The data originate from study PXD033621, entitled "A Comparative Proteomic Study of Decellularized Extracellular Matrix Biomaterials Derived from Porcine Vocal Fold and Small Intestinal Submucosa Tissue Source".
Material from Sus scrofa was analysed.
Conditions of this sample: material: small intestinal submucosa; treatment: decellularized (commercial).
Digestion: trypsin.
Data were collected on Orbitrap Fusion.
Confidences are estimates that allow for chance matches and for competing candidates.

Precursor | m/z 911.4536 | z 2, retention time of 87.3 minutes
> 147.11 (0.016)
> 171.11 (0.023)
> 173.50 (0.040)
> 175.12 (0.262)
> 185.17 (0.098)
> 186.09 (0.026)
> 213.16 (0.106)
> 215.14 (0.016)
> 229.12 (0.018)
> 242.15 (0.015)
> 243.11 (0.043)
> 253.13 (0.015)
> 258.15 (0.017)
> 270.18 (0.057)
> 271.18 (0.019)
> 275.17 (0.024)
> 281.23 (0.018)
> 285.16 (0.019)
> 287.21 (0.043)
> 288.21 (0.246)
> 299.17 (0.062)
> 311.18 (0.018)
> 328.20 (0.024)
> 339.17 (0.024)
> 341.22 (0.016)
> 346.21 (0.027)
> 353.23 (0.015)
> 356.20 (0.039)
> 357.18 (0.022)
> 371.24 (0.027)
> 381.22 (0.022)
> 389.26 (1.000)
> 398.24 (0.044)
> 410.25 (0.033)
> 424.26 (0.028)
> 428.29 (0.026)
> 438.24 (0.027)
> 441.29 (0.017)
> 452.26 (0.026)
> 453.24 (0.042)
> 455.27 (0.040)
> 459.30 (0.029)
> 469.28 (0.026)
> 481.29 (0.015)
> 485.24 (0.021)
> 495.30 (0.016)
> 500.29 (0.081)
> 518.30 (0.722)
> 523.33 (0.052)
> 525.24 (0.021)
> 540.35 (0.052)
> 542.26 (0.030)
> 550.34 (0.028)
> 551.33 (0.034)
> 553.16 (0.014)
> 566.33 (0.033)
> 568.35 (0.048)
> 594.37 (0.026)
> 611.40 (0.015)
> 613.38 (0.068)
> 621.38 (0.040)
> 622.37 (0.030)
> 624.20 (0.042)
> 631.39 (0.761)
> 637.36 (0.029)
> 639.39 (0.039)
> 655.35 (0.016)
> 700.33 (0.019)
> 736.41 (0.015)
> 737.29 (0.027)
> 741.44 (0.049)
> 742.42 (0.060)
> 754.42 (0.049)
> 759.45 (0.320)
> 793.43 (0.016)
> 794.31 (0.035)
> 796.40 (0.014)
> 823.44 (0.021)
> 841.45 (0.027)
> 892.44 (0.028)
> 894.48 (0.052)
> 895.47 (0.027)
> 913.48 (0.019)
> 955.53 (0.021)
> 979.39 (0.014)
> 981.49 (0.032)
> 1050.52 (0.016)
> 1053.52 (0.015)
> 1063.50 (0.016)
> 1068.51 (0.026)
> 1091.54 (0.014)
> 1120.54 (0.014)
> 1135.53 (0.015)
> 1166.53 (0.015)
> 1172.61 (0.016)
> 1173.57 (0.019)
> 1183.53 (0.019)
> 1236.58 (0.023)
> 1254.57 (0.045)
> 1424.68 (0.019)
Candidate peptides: {"VLGQGLADSAC[Trioxidation]QLETLR": 0.90}
Modifications: trioxidation on C11
Formula: C74H128N22O29S
Intensity explained: 81%
Cleavages seen: 14 of 16
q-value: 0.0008
Precursor neutral mass: 1820.893 Da
Order not shown by the fragments: V1-L2, A10-C11
Labelled peaks:
int LG: 171.11
y1: 175.12
a2: 185.17
int GQ: 186.09
b2: 213.16
int TL: 215.14
int QL: 242.15
int GQG: 243.11
b3: 270.18
y2-NH3: 271.18
y2: 288.21
int LGQ: 299.17
int LGQG: 356.20
int GLAD: 357.18
y3-H2O: 371.24
b4-NH3: 381.22
y3: 389.26
b4: 398.24
b5-NH3: 438.24
b5: 455.27
y4-H2O: 500.29
y4: 518.30
a6: 540.35
b6-H2O: 550.34
b6-NH3: 551.33
b6: 568.35
a7: 611.40
y5-H2O: 613.38
b7-H2O: 621.38
b7-NH3: 622.37
y5: 631.39
b7: 639.39
b8-H2O: 736.41
y6-H2O: 741.44
y6-NH3: 742.42
b8: 754.42
y6: 759.45
b9-H2O: 823.44
b9: 841.45
y7-H2O: 892.44
b10-H2O: 894.48
b10-NH3: 895.47
y8: 981.49
y9: 1068.51
y10-NH3: 1166.53
y10: 1183.53
y11-H2O: 1236.58
y11: 1254.57
y13: 1424.68